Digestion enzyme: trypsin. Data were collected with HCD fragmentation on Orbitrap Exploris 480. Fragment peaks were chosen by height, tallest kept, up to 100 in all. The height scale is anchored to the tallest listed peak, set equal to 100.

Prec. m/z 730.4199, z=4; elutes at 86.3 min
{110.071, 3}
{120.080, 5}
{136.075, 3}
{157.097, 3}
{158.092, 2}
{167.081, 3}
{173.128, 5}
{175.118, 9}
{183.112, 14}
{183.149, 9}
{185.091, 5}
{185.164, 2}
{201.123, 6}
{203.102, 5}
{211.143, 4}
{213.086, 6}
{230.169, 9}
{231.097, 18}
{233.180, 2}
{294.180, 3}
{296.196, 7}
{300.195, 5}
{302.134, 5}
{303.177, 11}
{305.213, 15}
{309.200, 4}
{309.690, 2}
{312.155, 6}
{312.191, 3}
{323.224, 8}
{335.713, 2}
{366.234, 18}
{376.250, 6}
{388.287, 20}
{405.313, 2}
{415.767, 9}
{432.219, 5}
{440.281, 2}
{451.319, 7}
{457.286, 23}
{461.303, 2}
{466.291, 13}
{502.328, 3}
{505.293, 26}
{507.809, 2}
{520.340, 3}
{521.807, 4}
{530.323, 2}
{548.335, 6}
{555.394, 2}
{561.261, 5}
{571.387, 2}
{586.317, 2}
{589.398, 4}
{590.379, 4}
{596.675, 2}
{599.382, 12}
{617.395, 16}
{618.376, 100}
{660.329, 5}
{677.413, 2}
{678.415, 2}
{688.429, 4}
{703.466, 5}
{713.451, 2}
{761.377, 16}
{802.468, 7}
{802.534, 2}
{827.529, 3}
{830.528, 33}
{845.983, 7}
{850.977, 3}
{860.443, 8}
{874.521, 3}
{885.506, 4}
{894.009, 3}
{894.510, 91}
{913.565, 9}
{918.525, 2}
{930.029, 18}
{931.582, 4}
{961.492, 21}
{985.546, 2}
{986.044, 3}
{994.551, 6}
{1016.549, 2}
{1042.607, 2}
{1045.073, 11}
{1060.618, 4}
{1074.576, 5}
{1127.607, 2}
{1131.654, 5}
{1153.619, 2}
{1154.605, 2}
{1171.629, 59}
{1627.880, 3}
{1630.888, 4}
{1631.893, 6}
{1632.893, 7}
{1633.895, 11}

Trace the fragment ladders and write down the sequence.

The precursor's neutral mass is 2917.650 Da, given m/z 730.4199 and charge 4+.

y ladder from the C-terminus, baseline water + proton = 19.018:
y1 175.118: +156.100 = R
y2 303.177: +128.059 = Q
y3 432.219: +129.042 = E
y4 561.261: +129.042 = E
y5 660.329: +99.068 = V
y6 761.377: +101.048 = T
y7 860.443: +99.066 = V
y8 961.492: +101.049 = T
y9 1074.576: +113.084 = L/I
y10 1171.629: +97.053 = P
From the end of the y ladder to the whole peptide (MH+): 1747.03 = a gap of unknown composition

From a start of one proton (1.007), the b ions read from the N-terminal end:
b1 376.250: +375.243 = A with the terminal +304.21
b2 505.293: +129.043 = E
b3 618.376: +113.083 = L/I
b5 830.528: +212.152 = possibly L/I + V
b6 931.582: +101.054 = T
b7 1060.618: +129.036 = E
b8 1131.654: +71.036 = A

Joining the ladders at b 1131.654 and y 1171.629: 616.38 = a gap of unknown composition

Reading, N- to C-terminus: [+304.2071]-AEL{212.152}TEA{616.38}PLTVTVEEQR (unresolved stretches are given as masses). Any L could be I.

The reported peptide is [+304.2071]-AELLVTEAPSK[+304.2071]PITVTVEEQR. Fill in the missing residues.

- LV: calculated 212.152, observed 212.152
- PSK[+304.2071]: calculated 616.387, observed 616.38
Peptide mass: 2917.662 Da (calculated).

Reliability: 0.99
Interpreted peaks: 157.097 is internal-PS-28, 158.092 is y1-17, 167.081 is internal-PS-18, 173.128 is internal-VT-28, 175.118 is y1, 183.112 is internal-VT-18, 183.149 is internal-PI-28, 185.091 is internal-PS, 201.123 is internal-VT, 203.102 is internal-TE-28, 211.143 is internal-PI, 213.086 is internal-TE-18, 231.097 is internal-TE, 294.180 is internal-PIT-18, 302.134 is internal-TEA, 303.177 is y2, 305.213 is tag ion, 312.191 is internal-PIT, 376.250 is b1, 432.219 is y3, 502.328 is internal-SK[+304.2071]-18, 505.293 is b2, 520.340 is internal-SK[+304.2071], 561.261 is y4, 586.317 is y10(2+), 590.379 is a3, 596.675 is y13(3+), 599.382 is internal-PSK[+304.2071]-18, 617.395 is internal-PSK[+304.2071], 618.376 is b3, 660.329 is y5, 688.429 is internal-APSK[+304.2071], 713.451 is b4-18, 761.377 is y6, 802.468 is y11(2+), 802.534 is a5, 827.529 is internal-PSK[+304.2071]PI, 830.528 is b5, 845.983 is y12(2+), 860.443 is y7, 874.521 is b11(2+), 885.506 is y13-18(2+), 894.510 is y13(2+), 913.565 is b6-18, 930.029 is y14(2+), 931.582 is b6, 961.492 is y8, 985.546 is y15-18(2+), 986.044 is y15-17(2+), 994.551 is y15(2+), 1042.607 is b7-18, 1045.073 is y16(2+), 1060.618 is b7, 1074.576 is y9, 1131.654 is b8, 1153.619 is y10-18, 1154.605 is y10-17, 1171.629 is y10